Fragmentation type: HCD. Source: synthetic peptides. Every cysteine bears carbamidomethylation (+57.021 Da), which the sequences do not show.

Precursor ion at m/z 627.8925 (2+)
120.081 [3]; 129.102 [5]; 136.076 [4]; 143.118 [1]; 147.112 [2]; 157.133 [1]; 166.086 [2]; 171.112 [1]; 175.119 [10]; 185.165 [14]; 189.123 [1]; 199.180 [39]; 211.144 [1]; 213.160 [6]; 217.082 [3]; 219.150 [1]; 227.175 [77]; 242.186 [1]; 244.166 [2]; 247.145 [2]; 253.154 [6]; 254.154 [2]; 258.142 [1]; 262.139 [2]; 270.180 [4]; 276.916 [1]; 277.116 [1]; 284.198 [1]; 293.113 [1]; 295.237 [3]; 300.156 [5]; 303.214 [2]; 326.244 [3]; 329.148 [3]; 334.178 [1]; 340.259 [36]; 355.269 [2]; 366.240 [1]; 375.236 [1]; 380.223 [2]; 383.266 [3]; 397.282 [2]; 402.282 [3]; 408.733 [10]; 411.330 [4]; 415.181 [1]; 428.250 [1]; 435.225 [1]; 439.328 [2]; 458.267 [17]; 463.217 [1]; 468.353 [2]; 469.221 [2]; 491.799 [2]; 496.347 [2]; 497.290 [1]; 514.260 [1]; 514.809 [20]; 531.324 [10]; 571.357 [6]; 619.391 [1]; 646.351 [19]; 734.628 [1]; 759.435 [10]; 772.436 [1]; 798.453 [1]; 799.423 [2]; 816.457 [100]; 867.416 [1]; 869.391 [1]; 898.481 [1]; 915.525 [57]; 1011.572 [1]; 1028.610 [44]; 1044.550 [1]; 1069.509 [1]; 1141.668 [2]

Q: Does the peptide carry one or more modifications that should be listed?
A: Nope.

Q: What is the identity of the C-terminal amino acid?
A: R, arginine.

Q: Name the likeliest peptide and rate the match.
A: LLLVGIDEVKR (confidence 99%)

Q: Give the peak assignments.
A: 143.118 int. GI-CO; 171.112 int. GI; 175.119 y1; 185.165 int. LV-CO; 199.180 a2; 213.160 int. LV; 227.175 b2; 270.180 int. LVG; 303.214 y2; 326.244 int. LLV; 340.259 b3; 380.223 y6(2+); 383.266 int. LLVG; 402.282 y3; 408.733 y7(2+); 411.330 a4; 415.181 int. GIDE; 439.328 b4; 458.267 y8(2+); 468.353 a5; 496.347 b5; 514.809 y9(2+); 531.324 y4; 646.351 y5; 759.435 y6; 798.453 y7-H2O; 799.423 y7-NH3; 816.457 y7; 915.525 y8; 1028.610 y9

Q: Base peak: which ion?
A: The peak at m/z 816.457 is assigned to y7, which represents the last 7 residues (GIDEVKR), charge 1+.

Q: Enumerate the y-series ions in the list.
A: y1, y2, y3, y4, y5, y6, y7, y8 and y9.

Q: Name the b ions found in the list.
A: b2, b3, b4 and b5.

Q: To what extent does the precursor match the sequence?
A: The calculated m/z comes out at 627.8926, for an error of -0.2 ppm.